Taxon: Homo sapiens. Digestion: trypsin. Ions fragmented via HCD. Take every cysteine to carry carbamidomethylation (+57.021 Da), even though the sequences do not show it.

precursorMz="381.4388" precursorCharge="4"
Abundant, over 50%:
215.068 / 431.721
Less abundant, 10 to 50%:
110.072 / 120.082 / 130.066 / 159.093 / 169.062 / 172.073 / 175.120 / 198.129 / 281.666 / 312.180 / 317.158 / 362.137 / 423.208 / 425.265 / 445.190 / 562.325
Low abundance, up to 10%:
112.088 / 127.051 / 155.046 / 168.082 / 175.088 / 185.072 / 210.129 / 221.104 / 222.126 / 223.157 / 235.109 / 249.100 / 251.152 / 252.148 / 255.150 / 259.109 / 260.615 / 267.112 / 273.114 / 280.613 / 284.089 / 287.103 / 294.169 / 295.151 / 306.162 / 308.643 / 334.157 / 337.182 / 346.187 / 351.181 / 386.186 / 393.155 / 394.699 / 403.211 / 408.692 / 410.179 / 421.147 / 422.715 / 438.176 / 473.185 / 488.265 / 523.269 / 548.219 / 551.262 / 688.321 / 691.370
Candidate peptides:
1) [Acetyl]-GDFWLGNEHIHR (near certain, 99%)
Modifications: acetylation on the N-terminus; Chemical formula: C69H95N21O19; Calculated mass: 1521.7113 Da; Explained intensity: 67%; Backbone bonds with an ion: 10 of 11; Organism: Homo sapiens; Residues the ladder does not order: G1-D2
Labelled peaks:
215.068 b2
431.721 y7++
312.180 y2
175.120 y1
425.265 y3
562.325 y4
110.072 imm(H)
281.666 y4++
362.137 b3
423.208 y7-NH3++
120.082 imm(F)
172.073 int GN
159.093 imm(W)
337.182 y5-H2O++
403.211 y6++
438.176 int GNEH
249.100 int EH-H2O
548.219 b4
691.370 y5
488.265 y8++
294.169 y2-H2O
346.187 y5++
306.162 int FW-CO
334.157 int FW
267.112 int EH
295.151 y2-NH3
251.152 int HI
394.699 y6-NH3++
223.157 int HI-CO
422.715 y7-H2O++
112.088 imm(R-NH3)